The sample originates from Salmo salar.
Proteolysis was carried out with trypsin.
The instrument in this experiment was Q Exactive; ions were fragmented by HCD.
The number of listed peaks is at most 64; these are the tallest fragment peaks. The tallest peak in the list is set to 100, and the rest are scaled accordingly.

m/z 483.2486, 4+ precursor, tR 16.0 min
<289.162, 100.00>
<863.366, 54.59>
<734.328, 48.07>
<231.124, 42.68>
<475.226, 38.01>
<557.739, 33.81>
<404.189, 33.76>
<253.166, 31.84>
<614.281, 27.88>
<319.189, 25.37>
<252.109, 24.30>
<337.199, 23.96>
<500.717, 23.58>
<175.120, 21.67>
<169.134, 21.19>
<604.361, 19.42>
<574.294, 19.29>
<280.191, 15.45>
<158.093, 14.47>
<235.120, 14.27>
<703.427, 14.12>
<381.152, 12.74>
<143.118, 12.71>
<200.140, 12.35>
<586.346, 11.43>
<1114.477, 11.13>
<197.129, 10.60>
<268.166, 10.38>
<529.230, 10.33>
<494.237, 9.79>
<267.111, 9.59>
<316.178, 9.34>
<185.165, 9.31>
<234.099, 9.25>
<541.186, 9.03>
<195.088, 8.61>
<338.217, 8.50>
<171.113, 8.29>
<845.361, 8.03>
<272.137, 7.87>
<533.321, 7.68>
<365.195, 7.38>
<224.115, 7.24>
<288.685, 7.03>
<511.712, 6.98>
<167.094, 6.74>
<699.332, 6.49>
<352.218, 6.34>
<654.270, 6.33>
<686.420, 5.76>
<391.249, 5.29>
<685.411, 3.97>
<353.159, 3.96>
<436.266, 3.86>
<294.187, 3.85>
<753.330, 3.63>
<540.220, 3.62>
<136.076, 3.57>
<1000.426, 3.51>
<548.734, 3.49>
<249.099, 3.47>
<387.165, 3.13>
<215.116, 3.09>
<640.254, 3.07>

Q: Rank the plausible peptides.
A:
- AKHPVAVLGGHEC[Carbamidomethyl]VADGGR 99%

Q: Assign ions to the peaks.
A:
- internal VA-CO, 143.118
- y(1)-NH3, 158.093
- internal GH-CO, 167.094
- internal PV-CO, 169.134
- internal VA, 171.113
- y(1), 175.120
- internal GH, 195.088
- internal PV, 197.129
- b(2), 200.140
- y(2)-NH3, 215.116
- internal HP, 235.120
- internal HE-H2O, 249.099
- internal GGH, 252.109
- internal HE, 267.111
- internal PVA, 268.166
- y(3)-NH3, 272.137
- y(3), 289.162
- b(3)-H2O, 319.189
- b(3), 337.199
- b(7)^2, 352.218
- y(10)^3, 353.159
- internal LGGH, 365.195
- internal GGHE, 381.152
- y(4)-NH3, 387.165
- y(4), 404.189
- y(5), 475.226
- y(9)^2, 500.717
- y(10)^2, 529.230
- b(5), 533.321
- y(11)-H2O^2, 548.734
- y(11)^2, 557.739
- y(6), 574.294
- b(6)-H2O, 586.346
- b(6), 604.361
- y(12)^2, 614.281
- b(7)-H2O, 685.411
- y(14)^2, 699.332
- b(7), 703.427
- y(7), 734.328
- y(8)-H2O, 845.361
- y(8), 863.366
- y(9), 1000.426
- y(11), 1114.477

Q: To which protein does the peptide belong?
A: LOW QUALITY PROTEIN: IgGFc-binding protein (LOC106577653, A0ABM3ECK6), residues 328 to 346; number of other genes with the same peptide: 1.

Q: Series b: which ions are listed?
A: b2, b3, b5, b6 and b7.

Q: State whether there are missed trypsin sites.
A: 1, located after K2.

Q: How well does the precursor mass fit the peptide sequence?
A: Theoretical m/z = 483.2483, thus error = +0.7 ppm.